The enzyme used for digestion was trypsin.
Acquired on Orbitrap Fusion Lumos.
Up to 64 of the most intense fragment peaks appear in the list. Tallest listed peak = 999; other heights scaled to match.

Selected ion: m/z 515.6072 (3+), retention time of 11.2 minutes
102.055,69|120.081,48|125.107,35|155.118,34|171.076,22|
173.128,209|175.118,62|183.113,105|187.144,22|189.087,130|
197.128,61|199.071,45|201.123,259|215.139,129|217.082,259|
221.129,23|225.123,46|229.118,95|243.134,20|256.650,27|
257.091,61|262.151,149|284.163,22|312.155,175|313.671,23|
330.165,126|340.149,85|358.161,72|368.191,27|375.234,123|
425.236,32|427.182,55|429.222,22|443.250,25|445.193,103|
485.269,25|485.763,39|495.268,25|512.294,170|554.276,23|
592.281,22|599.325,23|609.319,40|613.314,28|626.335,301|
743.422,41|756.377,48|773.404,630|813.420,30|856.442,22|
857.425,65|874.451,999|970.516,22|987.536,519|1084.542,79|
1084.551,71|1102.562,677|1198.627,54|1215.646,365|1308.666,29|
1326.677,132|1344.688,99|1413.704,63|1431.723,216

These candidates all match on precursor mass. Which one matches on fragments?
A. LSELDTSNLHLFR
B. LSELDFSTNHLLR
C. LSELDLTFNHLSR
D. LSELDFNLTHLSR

C
Matches (b and y ions) = 9 for A, 9 for B, 17 for C and 13 for D.

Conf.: 0.99
Ion assignments:
- 102.055: immonium E
- 120.081: immonium F
- 173.128: a2+
- 175.118: y1+
- 183.113: b2-H2O+
- 187.144: LT-CO internal
- 189.087: SE-CO internal
- 197.128: LT-H2O internal
- 199.071: SE-H2O internal
- 201.123: b2+
- 215.139: LT internal
- 217.082: SE internal
- 225.123: EL-H2O internal
- 229.118: LD internal
- 243.134: EL internal
- 256.650: y4++
- 262.151: y2+
- 312.155: b3-H2O+
- 313.671: y5++
- 330.165: b3+
- 340.149: ELD-H2O internal
- 358.161: ELD internal
- 375.234: y3+
- 425.236: b4-H2O+
- 443.250: b4+
- 445.193: SELD internal
- 485.269: y8-H2O++
- 485.763: y8-NH3++
- 495.268: y4-NH3+
- 512.294: y4+
- 599.325: y10-H2O++
- 626.335: y5+
- 756.377: y6-NH3+
- 773.404: y6+
- 856.442: y7-H2O+
- 857.425: y7-NH3+
- 874.451: y7+
- 970.516: y8-NH3+
- 987.536: y8+
- 1084.551: y9-H2O+
- 1102.562: y9+
- 1198.627: y10-NH3+
- 1215.646: y10+
- 1326.677: y11-H2O+
- 1344.688: y11+
- 1413.704: y12-H2O+
- 1431.723: y12+